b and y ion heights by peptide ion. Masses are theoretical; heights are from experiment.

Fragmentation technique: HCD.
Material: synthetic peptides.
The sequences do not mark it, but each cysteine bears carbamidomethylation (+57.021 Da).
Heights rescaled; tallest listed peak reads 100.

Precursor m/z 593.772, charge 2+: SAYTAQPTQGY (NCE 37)
(159.076, 18) <b(2)>
(182.081, 100) <y(1)>
(239.103, 28) <y(2)>
(322.140, 15) <b(3)>
(367.161, 11) <y(3)>
(423.187, 19) <b(4)>
(468.209, 10) <y(4)>
(565.262, 25) <y(5)>
(622.283, 6) <b(6)>

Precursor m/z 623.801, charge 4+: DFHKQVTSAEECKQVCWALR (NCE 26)
(175.119, 16) <y(1)>
(263.103, 5) <b(2)>
(288.203, 5) <y(2)>
(328.661, 6) <b(5)^2>
(359.240, 10) <y(3)>
(378.195, 19) <b(6)^2>
(400.162, 10) <b(3)>
(428.719, 32) <b(7)^2>
(472.235, 17) <b(8)^2>
(507.754, 13) <b(9)^2>
(530.790, 6) <y(8)^2>
(545.319, 26) <y(4)>
(563.595, 9) <b(14)^3>
(572.275, 14) <b(10)^2>
(579.940, 6) <y(14)^3>
(610.805, 33) <y(9)^2>
(636.796, 14) <b(11)^2>
(656.315, 15) <b(5)>
(675.326, 33) <y(10)^2>
(698.347, 18) <y(17)^3>
(705.350, 41) <y(5)>
(739.848, 51) <y(11)^2>
(744.033, 27) <y(18)^3>
(755.383, 16) <b(6)>
(775.366, 49) <y(12)^2>
(780.859, 9) <b(13)^2>
(804.419, 16) <y(6)>
(818.882, 100) <y(13)^2>
(844.888, 9) <b(14)^2>
(869.406, 41) <y(14)^2>
(894.423, 10) <b(15)^2>
(932.477, 14) <y(7)>

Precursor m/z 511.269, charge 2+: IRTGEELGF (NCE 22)
(166.086, 51) <y(1)>
(223.108, 73) <y(2)>
(270.192, 6) <b(2)>
(336.192, 10) <y(3)>
(343.677, 3) <b(6)^2>
(400.219, 9) <b(7)^2>
(428.730, 17) <b(8)^2>
(465.234, 1) <y(4)>
(557.304, 6) <b(5)>
(686.347, 35) <b(6)>
(752.346, 5) <y(7)>
(799.431, 100) <b(7)>
(856.452, 68) <b(8)>
(908.447, 2) <y(8)>

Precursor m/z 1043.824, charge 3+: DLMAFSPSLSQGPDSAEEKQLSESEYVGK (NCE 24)
(147.113, 4) <y(1)>
(229.118, 48) <b(2)>
(360.159, 68) <b(3)>
(431.196, 74) <b(4)>
(578.264, 30) <b(5)>
(665.296, 32) <b(6)>
(811.383, 4) <y(7)>
(898.415, 11) <y(8)>
(962.465, 8) <b(9)>
(976.958, 20) <y(18)^2>
(1011.499, 9) <y(9)>
(1084.503, 30) <y(20)^2>
(1184.561, 8) <y(22)^2>
(1233.088, 100) <y(23)^2>
(1234.577, 59) <b(12)>
(1276.604, 57) <y(24)^2>
(1331.630, 12) <b(13)>
(1350.138, 22) <y(25)^2>
(1385.656, 15) <y(26)^2>